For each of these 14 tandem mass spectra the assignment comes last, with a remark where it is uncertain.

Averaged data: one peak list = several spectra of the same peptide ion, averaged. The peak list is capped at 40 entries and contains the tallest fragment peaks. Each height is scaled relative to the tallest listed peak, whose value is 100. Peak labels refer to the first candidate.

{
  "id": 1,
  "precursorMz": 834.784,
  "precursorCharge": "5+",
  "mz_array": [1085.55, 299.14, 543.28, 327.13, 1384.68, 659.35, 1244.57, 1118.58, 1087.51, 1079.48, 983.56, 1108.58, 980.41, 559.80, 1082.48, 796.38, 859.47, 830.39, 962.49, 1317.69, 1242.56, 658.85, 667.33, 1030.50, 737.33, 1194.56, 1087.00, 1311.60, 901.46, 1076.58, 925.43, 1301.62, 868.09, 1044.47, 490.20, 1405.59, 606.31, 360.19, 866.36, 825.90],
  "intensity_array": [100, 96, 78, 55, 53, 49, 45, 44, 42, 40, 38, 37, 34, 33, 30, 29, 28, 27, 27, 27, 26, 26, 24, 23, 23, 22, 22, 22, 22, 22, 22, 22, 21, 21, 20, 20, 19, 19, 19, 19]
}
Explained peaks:
299.14 internal YY-CO
327.13 internal YY
490.20 internal YYY
543.28 y10²⁺
737.33 b6
830.39 y22³⁺
859.47 y8
866.36 b7
868.09 y23³⁺
980.41 b8
1030.50 y18²⁺
1079.48 b9
1085.55 y10
1087.51 y19²⁺
1194.56 y21²⁺
1242.56 b10
1301.62 y23²⁺
1384.68 y13
1405.59 b11
Match: MYGEKQENVYYYITTLNEN[Deamidated]YHMPAMPEGAEEGIRK [likely] / MYGEKQENVYYYITTLN[Deamidated]ENYHMPAMPEGAEEGIRK [long shot]

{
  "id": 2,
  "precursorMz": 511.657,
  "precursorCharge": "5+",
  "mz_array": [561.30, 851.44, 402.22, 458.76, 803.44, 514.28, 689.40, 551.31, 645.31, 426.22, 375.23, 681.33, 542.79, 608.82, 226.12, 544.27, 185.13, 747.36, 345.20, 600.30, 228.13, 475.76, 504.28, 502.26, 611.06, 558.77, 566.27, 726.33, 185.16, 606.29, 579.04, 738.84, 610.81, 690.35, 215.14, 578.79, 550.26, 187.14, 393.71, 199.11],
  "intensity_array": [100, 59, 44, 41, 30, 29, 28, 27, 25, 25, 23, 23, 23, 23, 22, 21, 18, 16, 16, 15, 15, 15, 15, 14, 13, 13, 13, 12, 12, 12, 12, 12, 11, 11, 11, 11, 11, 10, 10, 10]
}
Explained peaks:
228.13 internal IN
345.20 y6²⁺
375.23 y3
393.71 y7-NH3²⁺
402.22 y7²⁺
458.76 y8²⁺
504.28 y4
514.28 y9-NH3²⁺
542.79 y10-NH3²⁺
544.27 y14³⁺
551.31 y10²⁺
561.30 y5
566.27 internal ELWH
600.30 y11-NH3²⁺
606.29 y15³⁺
608.82 y11²⁺
681.33 y12-H2O²⁺
689.40 y6
690.35 y12²⁺
747.36 y13²⁺
803.44 y7
Match: NQRPELWHNYN[Deamidated]GQINKGESIR [near certain]
Mods: deamidation on N11; Matched intensity: 63%; Residues whose order the peaks leave open: N1-L6, G12-Q13, S19-R21

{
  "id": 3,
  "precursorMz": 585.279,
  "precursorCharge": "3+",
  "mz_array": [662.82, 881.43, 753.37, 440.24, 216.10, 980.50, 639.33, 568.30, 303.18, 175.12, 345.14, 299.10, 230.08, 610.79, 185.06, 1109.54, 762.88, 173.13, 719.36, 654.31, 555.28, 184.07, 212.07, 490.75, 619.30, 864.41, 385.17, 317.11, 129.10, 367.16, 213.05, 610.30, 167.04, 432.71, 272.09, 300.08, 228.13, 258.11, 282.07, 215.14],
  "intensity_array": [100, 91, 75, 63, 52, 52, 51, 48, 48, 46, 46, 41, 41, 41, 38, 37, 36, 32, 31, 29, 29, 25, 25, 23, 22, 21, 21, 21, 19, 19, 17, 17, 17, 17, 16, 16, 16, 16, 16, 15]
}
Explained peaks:
175.12 y1
212.07 b2-H2O
213.05 b2-NH3
216.10 internal SQ
228.13 internal VQ
230.08 b2
258.11 internal QE
299.10 b3-H2O
300.08 b3-NH3
303.18 y2
317.11 b3
345.14 internal SQE
432.71 y7-NH3²⁺
440.24 y3
490.75 y8²⁺
555.28 y9²⁺
568.30 y4
610.30 y10-H2O²⁺
610.79 y10-NH3²⁺
619.30 y10²⁺
639.33 y5
654.31 y11-NH3²⁺
662.82 y11²⁺
719.36 y12²⁺
753.37 y6
762.88 y13²⁺
864.41 y7-NH3
881.43 y7
980.50 y8
1109.54 y9
Match: N[Deamidated]NSLSQEVQNAQHQR [likely] / NN[Deamidated]SLSQEVQNAQHQR [long shot]

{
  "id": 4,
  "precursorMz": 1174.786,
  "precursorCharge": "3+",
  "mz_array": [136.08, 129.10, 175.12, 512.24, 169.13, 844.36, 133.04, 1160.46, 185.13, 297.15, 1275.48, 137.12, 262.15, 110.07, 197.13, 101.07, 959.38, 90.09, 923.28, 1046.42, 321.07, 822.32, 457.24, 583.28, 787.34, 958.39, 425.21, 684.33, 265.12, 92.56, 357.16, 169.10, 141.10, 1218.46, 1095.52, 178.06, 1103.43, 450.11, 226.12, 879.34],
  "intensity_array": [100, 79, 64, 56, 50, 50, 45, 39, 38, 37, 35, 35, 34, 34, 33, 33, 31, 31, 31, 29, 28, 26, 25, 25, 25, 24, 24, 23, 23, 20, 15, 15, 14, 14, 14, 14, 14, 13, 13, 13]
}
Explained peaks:
133.04 imm C(cam)
136.08 imm Y
175.12 y1
262.15 y2
425.21 y3
512.24 y4
583.28 y5
684.33 y6
787.34 y7
1103.43 y10
1218.46 y11
Match: [Acetyl]-MSKC[Carbamidomethyl]SADETPVCCCMDVGTIMDNSDCTASYSR [very likely]
Mods: acetylation on the N-terminus and carbamidomethylation on C4; Matched intensity: 33%; Residues whose order the peaks leave open: M1-M21, N23-D25

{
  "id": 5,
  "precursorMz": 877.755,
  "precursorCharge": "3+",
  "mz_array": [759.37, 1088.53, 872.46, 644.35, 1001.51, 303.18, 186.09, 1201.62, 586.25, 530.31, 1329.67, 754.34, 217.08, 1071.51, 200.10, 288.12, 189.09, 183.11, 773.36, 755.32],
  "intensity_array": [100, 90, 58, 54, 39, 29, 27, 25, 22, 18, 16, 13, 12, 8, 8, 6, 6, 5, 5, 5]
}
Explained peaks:
186.09 b2
189.09 internal SE-CO
200.10 internal AQ
217.08 internal SE
288.12 internal TEG
303.18 y2
530.31 y4
586.25 b6
644.35 y5
754.34 b8-H2O
755.32 b8-NH3
759.37 y6
872.46 y7
1001.51 y8
1071.51 y9-NH3
1088.53 y9
1201.62 y10
1329.67 y12
Match: NAN[Deamidated]DGISVAQTTEGALSEIN[Deamidated]NNLQR [likely] / N[Deamidated]ANDGISVAQTTEGALSEIN[Deamidated]NNLQR [long shot] / NAN[Deamidated]DGISVAQTTEGALSEINN[Deamidated]NLQR [long shot]

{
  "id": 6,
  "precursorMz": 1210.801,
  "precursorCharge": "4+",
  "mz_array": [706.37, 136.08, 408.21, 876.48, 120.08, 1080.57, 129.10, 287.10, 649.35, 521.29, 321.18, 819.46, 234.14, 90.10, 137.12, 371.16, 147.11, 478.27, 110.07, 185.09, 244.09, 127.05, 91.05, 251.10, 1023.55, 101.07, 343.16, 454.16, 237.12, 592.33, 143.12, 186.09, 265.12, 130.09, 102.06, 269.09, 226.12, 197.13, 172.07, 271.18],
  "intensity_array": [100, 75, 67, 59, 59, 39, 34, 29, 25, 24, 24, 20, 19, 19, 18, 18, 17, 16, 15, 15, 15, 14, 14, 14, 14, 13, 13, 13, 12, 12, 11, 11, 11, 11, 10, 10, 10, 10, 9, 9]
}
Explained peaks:
101.07 imm Q
102.06 imm E
120.08 imm F
129.10 y1-H2O
130.09 y1-NH3
136.08 imm Y
147.11 y1
172.07 b2
185.09 internal PS
186.09 internal GGA
234.14 y2
237.12 internal TY-CO
244.09 internal QN[Deamidated]
265.12 internal TY
269.09 b3-H2O
287.10 b3
321.18 y3
371.16 internal PSGE
408.21 y4
454.16 b5-NH3
521.29 y5
592.33 y6
649.35 y7
706.37 y8
819.46 y9
876.48 y10
1023.55 y11
1080.57 y12
Match: NGN[Deamidated]PSGEGFTSGVTNN[Deamidated]GRDALRQN[Deamidated]GDGVGGSITYDYEGFGIGGAISSSK [toss-up] / N[Deamidated]GNPSGEGFTSGVTNN[Deamidated]GRDALRQN[Deamidated]GDGVGGSITYDYEGFGIGGAISSSK [long shot] / NGN[Deamidated]PSGEGFTSGVTN[Deamidated]NGRDALRQN[Deamidated]GDGVGGSITYDYEGFGIGGAISSSK [long shot] / NGN[Deamidated]PSGEGFTSGVTN[Deamidated]N[Deamidated]GRDALRQNGDGVGGSITYDYEGFGIGGAISSSK [long shot]

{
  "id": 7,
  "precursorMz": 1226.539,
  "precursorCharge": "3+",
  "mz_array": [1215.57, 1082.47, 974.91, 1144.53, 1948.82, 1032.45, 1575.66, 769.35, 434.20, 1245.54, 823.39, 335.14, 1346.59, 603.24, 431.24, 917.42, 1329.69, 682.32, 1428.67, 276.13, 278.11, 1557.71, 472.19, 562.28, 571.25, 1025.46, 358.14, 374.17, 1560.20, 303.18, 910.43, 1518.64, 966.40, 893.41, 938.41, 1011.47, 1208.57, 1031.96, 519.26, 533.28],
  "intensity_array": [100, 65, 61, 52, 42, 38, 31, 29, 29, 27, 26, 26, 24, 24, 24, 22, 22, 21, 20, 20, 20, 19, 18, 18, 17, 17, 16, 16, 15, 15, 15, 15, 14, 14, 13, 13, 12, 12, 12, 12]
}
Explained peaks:
278.11 b2
303.18 y2
335.14 b3
374.17 internal PEF
431.24 y3
434.20 b4
533.28 b5
603.24 internal PEFGGD
893.41 b8-NH3
910.43 b8
1011.47 b9
Match: NYGVVYDVTSWTDVLPEFGGDTYGSDN[Deamidated]FM[Oxidation]QQR [toss-up] / NYGVVYDVTSW[Oxidation]TDVLPEFGGDTYGSDN[Deamidated]FMQQR [long shot]

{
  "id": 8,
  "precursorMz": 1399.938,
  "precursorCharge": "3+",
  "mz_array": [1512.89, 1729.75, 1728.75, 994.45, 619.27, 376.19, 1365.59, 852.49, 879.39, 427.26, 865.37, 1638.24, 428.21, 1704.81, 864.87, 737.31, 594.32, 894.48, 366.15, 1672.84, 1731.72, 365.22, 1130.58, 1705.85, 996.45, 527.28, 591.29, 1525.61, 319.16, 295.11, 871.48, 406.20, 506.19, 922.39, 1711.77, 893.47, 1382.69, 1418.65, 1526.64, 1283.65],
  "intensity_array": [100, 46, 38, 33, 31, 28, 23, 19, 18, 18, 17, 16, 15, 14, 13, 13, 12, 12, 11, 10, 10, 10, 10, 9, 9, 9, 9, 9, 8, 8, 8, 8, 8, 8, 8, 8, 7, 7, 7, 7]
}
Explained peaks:
295.11 b2
319.16 y3
366.15 b3
406.20 y4
737.31 b7
864.87 y16²⁺
865.37 y16²⁺+i
1365.59 y13
1418.65 y25²⁺
1638.24 y29²⁺
1728.75 y16
1729.75 y16+i
Match: MYAEQGGAN[Deamidated]PDQVLN[Deamidated]MTWNYAIPHEPSSEEVAMESN[Deamidated]GK [long shot] / MYAEQGGAN[Deamidated]PDQVLNMTWN[Deamidated]YAIPHEPSSEEVAMESN[Deamidated]GK [long shot]

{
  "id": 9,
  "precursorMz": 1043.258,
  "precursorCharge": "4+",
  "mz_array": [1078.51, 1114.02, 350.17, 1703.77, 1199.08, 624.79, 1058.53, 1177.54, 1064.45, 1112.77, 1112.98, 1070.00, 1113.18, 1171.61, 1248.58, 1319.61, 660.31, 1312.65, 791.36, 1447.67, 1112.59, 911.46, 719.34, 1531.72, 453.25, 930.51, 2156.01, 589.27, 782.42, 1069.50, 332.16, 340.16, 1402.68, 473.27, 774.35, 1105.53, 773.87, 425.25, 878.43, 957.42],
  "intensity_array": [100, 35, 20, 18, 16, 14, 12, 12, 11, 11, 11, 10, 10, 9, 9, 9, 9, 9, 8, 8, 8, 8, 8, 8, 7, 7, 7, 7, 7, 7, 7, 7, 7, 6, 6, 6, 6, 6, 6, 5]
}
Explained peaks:
340.16 internal PGAN
453.25 internal PGANI
473.27 y5
719.34 y21³⁺
782.42 y8
791.36 b7
911.46 y9
1058.53 y10
1064.45 b10
1069.50 y21-H2O²⁺
1070.00 y21-NH3²⁺
1078.51 y21²⁺
1114.02 y22²⁺
1171.61 y11
1177.54 b11
1199.08 y24²⁺
1248.58 b12
1312.65 y27²⁺
1319.61 b13
1402.68 y13
1447.67 b14
1531.72 y14
1703.77 y16
2156.01 y21
Match: NLN[Deamidated]GDYISDALAAQVGGIGIAPGANIGDEC[Carbamidomethyl]ALFEATHGTAPK [likely] / N[Deamidated]LNGDYISDALAAQVGGIGIAPGANIGDEC[Carbamidomethyl]ALFEATHGTAPK [long shot]

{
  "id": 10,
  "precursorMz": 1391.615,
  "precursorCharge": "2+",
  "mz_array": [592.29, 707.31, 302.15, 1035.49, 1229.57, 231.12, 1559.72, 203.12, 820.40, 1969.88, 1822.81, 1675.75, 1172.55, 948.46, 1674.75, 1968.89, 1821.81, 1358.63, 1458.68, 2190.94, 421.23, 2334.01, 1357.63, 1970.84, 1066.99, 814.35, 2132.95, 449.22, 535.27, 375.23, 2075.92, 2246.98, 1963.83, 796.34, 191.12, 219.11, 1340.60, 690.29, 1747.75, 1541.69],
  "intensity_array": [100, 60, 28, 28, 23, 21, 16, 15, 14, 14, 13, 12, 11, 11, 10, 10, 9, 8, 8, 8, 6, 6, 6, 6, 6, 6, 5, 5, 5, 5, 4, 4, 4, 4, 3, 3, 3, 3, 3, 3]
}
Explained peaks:
191.12 internal AF-CO
203.12 a2
219.11 internal AF
231.12 b2
302.15 b3
375.23 y3
421.23 a4
449.22 b4
535.27 y4
592.29 y5
690.29 y6-NH3
707.31 y6
796.34 b7-H2O
820.40 y7
948.46 y8
1035.49 y9
1172.55 y10
1229.57 y11
1340.60 y12-NH3
1357.63 y12
1358.63 y12+i
1458.68 y13
1559.72 y14
1674.75 y15
1675.75 y15+i
1747.75 b15
1821.81 y16
1822.81 y16+i
1968.89 y17
1969.88 y17+i
2075.92 b18
2190.94 b19
2246.98 y19
2334.01 y20
Match: MVAFSN[Deamidated]YFFDTTQGHSQIN[Deamidated]GC[Carbamidomethyl]TVR [near certain]
Mods: deamidation on N6, deamidation on N19 and carbamidomethylation on C21; Matched intensity: 94%; Residues whose order the peaks leave open: M1-V2, N6-Y7, T22-R24

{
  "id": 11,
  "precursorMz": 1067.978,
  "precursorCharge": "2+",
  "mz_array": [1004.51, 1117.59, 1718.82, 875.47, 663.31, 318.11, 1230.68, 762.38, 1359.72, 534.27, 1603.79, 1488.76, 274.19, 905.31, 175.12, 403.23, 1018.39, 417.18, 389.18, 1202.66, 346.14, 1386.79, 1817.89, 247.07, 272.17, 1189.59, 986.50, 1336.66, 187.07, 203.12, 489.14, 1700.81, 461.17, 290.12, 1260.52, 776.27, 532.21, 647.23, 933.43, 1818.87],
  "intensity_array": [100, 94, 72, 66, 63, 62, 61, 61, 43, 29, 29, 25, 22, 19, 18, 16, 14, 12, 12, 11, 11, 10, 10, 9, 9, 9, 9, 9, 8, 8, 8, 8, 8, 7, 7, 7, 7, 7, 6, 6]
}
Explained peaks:
247.07 b2
1700.81 y14
Match: N[Deamidated]MSTYVDYIIN[Deamidated]QIDSDNK [long shot] / N[Deamidated]MSTYVDYIINQIDSDN[Deamidated]K [long shot]

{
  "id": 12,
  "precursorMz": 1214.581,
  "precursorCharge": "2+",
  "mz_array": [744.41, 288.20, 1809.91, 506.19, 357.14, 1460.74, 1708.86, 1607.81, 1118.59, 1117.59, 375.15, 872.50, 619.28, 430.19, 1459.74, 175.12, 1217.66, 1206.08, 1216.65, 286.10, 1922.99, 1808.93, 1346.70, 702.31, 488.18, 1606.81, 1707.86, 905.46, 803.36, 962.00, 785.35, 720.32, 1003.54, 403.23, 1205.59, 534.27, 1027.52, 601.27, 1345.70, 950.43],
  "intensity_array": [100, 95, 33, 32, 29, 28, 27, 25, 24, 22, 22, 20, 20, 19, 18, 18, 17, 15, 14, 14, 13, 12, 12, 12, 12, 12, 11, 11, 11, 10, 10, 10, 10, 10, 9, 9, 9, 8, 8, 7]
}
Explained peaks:
175.12 y1
286.10 b3-H2O
288.20 y2
357.14 b4-H2O
375.15 b4
403.23 y3
488.18 b5-H2O
506.19 b5
534.27 y4
601.27 b6-H2O
619.28 b6
702.31 b7-H2O
720.32 b7
744.41 y6
803.36 b8-H2O
872.50 y7
905.46 y15²⁺
950.43 b9-H2O
962.00 y16²⁺
1003.54 y8
1027.52 y17²⁺
1117.59 y9
1118.59 y9+i
1205.59 parent-H2O²⁺
1206.08 parent-NH3²⁺
1216.65 y10
1217.66 y10+i
1345.70 y11
1346.70 y11+i
1460.74 y12
1607.81 y13
1708.86 y14
1809.91 y15
1922.99 y16
Match: N[Deamidated]STAMLTTFN[Deamidated]EVNMKPIMDLR [toss-up] / N[Deamidated]STAMLTTFNEVN[Deamidated]MKPIMDLR [toss-up]

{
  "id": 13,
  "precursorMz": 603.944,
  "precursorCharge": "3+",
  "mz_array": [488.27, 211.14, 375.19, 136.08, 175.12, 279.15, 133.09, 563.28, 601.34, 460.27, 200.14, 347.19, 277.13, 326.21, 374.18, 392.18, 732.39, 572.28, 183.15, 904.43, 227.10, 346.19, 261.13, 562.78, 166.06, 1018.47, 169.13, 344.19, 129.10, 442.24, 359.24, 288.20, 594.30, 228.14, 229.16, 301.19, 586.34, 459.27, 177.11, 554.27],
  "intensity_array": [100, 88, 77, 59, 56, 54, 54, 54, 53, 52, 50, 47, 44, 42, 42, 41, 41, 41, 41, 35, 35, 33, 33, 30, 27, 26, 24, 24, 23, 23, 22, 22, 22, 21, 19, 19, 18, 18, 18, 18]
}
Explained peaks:
136.08 imm Y
175.12 y1
288.20 y2
359.24 y3
601.34 y5
732.39 y6
904.43 y8
1018.47 y9
Match: N[Deamidated]GYNSAALNGDMNQALR [likely] / NGYN[Deamidated]SAALNGDMNQALR [long shot] / NGYNSAALN[Deamidated]GDMNQALR [long shot]

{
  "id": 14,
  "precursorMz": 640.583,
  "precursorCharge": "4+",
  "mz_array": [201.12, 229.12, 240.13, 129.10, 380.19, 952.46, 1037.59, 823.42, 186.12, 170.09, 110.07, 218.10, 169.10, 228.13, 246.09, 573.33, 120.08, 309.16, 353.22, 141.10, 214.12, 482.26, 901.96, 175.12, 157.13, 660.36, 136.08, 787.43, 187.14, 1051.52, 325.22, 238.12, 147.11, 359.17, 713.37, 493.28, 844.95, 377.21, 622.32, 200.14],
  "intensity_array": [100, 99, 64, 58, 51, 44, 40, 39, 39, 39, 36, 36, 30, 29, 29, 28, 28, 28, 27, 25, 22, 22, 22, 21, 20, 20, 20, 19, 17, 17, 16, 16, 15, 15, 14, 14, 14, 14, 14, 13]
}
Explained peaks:
110.07 imm H
175.12 y1
218.10 a2
246.09 b2
325.22 internal PVK
359.17 b3
713.37 y7
787.43 y15²⁺
844.95 y16²⁺
901.96 y17²⁺
1037.59 y10
Match: NMIN[Deamidated]VALNN[Deamidated]GTLQHPVKGVHTGSR [likely] / NMINVALN[Deamidated]N[Deamidated]GTLQHPVKGVHTGSR [long shot]

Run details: The sample is from Escherichia coli. The technique used to fragment the peptides was HCD.